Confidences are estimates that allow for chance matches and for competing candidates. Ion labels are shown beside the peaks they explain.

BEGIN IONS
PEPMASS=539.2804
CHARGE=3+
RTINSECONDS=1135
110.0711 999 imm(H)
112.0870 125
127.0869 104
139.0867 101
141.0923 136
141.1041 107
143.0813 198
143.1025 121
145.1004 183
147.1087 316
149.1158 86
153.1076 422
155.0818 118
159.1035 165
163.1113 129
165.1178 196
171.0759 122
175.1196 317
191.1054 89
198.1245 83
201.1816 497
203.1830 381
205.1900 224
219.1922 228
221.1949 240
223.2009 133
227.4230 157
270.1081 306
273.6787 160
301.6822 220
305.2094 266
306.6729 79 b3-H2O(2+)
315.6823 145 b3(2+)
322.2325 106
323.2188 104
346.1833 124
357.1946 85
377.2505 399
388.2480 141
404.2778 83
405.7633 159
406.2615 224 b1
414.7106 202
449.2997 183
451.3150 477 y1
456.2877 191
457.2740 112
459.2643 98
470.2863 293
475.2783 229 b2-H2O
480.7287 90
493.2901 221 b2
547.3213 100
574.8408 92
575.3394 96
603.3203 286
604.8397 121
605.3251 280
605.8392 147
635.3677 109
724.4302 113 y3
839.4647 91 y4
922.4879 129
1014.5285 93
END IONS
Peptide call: [+304.2054]-TSHM[+15.9949]DC[+57.0215]IK[+304.2054], 98%
Modified residues: an iTRAQ 8-plex tag on the N-terminus, oxidation on M4, carbamidomethylation on C6 and an iTRAQ 8-plex tag on K8; Theoretical neutral mass: 1614.8319 Da; Precursor mass error: -7.8 ppm; Share of listed intensity explained: 21%; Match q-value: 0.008

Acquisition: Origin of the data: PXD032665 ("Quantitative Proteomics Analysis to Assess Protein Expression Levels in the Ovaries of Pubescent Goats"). In terms of species, the sample is from Capra hircus. Sample conditions: strain: Anhui white goat; material: ovary; itraq mix: prepubertal and pubertal ovaries. enzyme=trypsin. The instrument in this experiment was Q Exactive HF.